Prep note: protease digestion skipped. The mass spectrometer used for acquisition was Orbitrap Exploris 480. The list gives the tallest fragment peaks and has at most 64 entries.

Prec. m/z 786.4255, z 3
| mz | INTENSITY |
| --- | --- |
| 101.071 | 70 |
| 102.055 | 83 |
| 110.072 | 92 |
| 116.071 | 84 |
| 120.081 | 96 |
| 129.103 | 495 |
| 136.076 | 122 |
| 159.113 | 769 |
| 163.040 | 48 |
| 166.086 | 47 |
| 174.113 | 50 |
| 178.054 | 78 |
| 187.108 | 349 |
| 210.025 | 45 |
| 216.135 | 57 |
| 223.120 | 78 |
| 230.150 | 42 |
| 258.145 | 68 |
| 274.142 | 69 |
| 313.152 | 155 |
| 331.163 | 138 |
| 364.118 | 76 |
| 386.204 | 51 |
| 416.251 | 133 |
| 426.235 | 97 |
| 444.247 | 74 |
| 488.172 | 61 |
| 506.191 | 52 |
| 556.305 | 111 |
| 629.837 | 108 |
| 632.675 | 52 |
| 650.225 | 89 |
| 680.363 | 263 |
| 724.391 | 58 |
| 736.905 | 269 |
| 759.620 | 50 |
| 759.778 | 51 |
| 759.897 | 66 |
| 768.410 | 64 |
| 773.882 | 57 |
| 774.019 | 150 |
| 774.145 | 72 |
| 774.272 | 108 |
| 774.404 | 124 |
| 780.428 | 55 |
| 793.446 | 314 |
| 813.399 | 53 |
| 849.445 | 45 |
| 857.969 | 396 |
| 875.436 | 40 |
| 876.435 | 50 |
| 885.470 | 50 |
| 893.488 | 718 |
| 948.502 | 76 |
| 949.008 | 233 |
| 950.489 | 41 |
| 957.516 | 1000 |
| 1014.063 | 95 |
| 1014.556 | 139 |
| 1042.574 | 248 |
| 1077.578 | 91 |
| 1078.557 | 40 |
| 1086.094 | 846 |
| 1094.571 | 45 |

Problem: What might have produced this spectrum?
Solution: SVSGIQAELLTFPNSSPGLRRQ
Confidence in the match: high

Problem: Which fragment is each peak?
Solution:
  1014.556 y9
  556.305 y10^2+
  629.837 y11^2+
  680.363 y12^2+
  736.905 y13^2+
  793.446 y14^2+
  857.969 y15^2+
  893.488 y16^2+
  957.516 y17^2+
  1014.063 y18^2+
  1042.574 y19^2+
  1086.094 y20^2+
  724.391 y20^3+
  187.108 b2
  274.142 b3
  331.163 b4
  444.247 b5
  885.470 b9
  1094.571 y10-NH3
  948.502 y17-H2O^2+
  949.008 y17-NH3^2+
  1077.578 y20-NH3^2+
  313.152 b4-H2O
  426.235 b5-H2O
  159.113 a2
  416.251 a5
  780.428 precursor-H2O^3+
  258.145 SGI internal
  386.204 SGIQ internal
  101.071 Q immonium
  102.055 E immonium
  120.081 F immonium